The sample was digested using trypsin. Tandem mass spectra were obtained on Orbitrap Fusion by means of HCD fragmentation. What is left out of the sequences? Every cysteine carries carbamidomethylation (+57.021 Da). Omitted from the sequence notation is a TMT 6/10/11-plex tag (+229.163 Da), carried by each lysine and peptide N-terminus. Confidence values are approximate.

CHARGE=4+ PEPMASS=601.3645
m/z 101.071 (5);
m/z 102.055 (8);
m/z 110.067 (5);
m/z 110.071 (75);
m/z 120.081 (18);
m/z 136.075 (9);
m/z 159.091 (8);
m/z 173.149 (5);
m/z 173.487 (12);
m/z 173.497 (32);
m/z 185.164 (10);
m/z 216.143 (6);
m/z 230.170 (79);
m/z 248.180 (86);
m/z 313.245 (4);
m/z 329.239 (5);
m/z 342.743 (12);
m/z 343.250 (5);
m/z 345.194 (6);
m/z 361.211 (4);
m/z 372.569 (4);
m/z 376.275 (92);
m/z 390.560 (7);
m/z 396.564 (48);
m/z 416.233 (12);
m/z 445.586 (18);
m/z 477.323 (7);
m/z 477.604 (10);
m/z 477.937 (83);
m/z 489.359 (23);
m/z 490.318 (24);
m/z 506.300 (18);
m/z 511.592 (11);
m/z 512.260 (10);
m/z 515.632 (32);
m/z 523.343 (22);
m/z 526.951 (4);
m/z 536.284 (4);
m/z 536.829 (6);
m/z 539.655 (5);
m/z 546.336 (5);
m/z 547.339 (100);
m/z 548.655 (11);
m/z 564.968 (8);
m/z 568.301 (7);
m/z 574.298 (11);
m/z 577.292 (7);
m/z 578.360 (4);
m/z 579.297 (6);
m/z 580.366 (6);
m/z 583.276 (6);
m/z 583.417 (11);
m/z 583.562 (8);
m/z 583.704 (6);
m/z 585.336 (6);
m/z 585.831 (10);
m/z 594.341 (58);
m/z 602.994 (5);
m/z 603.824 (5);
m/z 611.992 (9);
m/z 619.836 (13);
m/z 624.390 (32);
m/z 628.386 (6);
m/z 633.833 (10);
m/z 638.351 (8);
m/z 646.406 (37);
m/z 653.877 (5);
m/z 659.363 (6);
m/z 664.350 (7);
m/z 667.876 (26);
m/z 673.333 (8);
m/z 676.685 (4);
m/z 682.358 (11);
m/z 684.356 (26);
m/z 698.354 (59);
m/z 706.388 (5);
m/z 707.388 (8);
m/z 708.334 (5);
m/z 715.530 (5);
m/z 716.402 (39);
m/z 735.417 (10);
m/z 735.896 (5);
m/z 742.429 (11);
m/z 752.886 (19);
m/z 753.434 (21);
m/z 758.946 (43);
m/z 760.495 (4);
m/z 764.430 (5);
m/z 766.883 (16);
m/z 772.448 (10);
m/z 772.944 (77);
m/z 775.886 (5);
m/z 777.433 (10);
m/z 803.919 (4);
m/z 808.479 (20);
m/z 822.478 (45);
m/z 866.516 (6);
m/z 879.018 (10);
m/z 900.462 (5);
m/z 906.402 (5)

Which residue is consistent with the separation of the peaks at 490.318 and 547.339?
gap=57.021; residue=glycine (G); residue mass=57.021

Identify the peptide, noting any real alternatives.
VKDRDDFPIVLVGNK
Probability correct: 99%

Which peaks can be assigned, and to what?
mz,ion
376.28,y1
490.32,y2
547.34,y3
646.41,y4
329.24,b1
536.83,b5++
594.34,b6++
396.56,b6+++
667.88,b7++
445.59,b7+++
716.40,b8++
477.94,b8+++
772.94,b9++
515.63,b9+++
822.48,b10++
548.66,b10+++
879.02,b11++
585.34,b6-H2O++
585.83,b6-NH3++
659.36,b7-NH3++
764.43,b9-NH3++
120.08,F immonium
230.17,cleaved tag

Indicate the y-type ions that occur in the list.
y1, y2, y3 and y4.